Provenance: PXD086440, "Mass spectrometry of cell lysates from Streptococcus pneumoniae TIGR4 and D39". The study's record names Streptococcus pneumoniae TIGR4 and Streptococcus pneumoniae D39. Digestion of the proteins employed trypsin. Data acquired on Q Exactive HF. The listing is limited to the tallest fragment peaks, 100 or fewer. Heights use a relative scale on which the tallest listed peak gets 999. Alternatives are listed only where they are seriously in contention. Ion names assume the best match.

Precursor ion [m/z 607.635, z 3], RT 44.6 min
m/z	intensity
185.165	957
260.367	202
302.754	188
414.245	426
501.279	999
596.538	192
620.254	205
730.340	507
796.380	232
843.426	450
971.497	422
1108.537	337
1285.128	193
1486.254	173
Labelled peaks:
mz,ion
414.245,y4
501.279,y5
730.340,y7
843.426,y8
971.497,y9
1108.537,y10
185.165,a2
Possible identities:
1. LVQNEEHQLNDSPAAR: probable
Modified residues: none | Formula: C75H121N25O28 | Calculated mass: 1819.8813 Da | Share of listed intensity explained: 75% | Source protein: Zinc metalloprotease ZmpB (zmpB, Q9L7Q2) | Position in protein: 1248-1263 | Taxon: Streptococcus pneumoniae | Measured neutral mass: 1819.883 Da